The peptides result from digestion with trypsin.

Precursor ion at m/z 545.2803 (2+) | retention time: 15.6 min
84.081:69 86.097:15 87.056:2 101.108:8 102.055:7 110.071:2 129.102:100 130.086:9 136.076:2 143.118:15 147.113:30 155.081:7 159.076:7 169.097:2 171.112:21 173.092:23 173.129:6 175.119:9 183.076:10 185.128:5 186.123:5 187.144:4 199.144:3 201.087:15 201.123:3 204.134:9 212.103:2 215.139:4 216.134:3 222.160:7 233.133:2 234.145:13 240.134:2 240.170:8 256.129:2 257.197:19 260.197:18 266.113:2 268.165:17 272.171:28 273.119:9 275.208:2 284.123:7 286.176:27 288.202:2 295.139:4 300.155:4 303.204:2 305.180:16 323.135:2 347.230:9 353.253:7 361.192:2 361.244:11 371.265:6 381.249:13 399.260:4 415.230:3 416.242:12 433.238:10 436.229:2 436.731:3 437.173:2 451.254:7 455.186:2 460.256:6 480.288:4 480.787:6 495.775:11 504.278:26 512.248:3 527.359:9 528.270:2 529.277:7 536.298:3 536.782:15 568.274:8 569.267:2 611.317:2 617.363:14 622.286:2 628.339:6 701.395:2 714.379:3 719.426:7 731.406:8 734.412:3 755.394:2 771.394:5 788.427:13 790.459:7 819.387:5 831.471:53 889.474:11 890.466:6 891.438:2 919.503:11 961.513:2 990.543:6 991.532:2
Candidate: EATGNLAQASK
Estimated probability: 99%
Mods: none | Theoretical neutral mass: 1088.5462 Da | Matched intensity: 46% | Bond coverage: 9 of 10 | Precursor neutral mass: 1088.546 Da
Annotation: 84.081 is K-NH3 immonium; 86.097 is L/I immonium; 87.056 is N immonium; 101.108 is K immonium; 102.055 is a1; 129.102 is y1-H2O; 130.086 is y1-NH3; 147.113 is y1; 173.092 is a2; 183.076 is b2-H2O; 201.087 is b2; 216.134 is y2-H2O; 234.145 is y2; 273.119 is int(TGN); 284.123 is b3-H2O; 305.180 is y3; 415.230 is y4-H2O; 433.238 is y4; 436.731 is y9-NH3++; 455.186 is b5-H2O; 504.278 is y5; 568.274 is b6-H2O; 617.363 is y6; 714.379 is y7-NH3; 731.406 is y7; 771.394 is y8-NH3; 788.427 is y8; 889.474 is y9